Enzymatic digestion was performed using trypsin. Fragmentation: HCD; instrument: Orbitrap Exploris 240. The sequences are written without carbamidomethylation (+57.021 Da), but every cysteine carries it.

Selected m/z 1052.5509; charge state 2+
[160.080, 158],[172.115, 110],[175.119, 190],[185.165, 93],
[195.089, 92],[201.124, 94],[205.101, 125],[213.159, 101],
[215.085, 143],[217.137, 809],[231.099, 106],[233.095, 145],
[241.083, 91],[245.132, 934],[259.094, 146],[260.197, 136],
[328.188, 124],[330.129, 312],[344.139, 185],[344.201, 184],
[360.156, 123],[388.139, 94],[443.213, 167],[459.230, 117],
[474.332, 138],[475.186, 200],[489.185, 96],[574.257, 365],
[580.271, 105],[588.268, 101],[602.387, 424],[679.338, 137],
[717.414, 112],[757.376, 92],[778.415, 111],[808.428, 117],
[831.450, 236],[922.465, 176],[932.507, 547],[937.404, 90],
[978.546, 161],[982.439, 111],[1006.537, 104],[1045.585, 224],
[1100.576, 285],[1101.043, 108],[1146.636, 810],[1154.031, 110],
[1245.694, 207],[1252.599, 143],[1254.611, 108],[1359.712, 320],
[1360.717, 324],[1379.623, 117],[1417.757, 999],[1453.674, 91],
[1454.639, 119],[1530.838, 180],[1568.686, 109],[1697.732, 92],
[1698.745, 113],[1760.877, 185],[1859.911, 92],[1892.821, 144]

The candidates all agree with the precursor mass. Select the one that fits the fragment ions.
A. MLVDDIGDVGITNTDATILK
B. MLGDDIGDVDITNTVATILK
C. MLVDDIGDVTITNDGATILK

C - MLVDDIGDVTITNDGATILK.

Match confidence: very high, 99%
Marked peaks: {"260.197": "y2", "474.332": "y4", "602.387": "y6", "717.414": "y7", "831.450": "y8", "932.507": "y9", "1045.585": "y10", "1146.636": "y11", "1245.694": "y12", "1360.717": "y13", "1417.757": "y14", "1530.838": "y15", "1760.877": "y17", "245.132": "b2", "344.201": "b3", "459.230": "b4", "574.257": "b5", "217.137": "a2", "185.165": "int(LV-CO)", "201.124": "int(VT)", "213.159": "int(LV)", "328.188": "int(LVD)", "330.129": "int(VDD)", "443.213": "int(LVDD)"}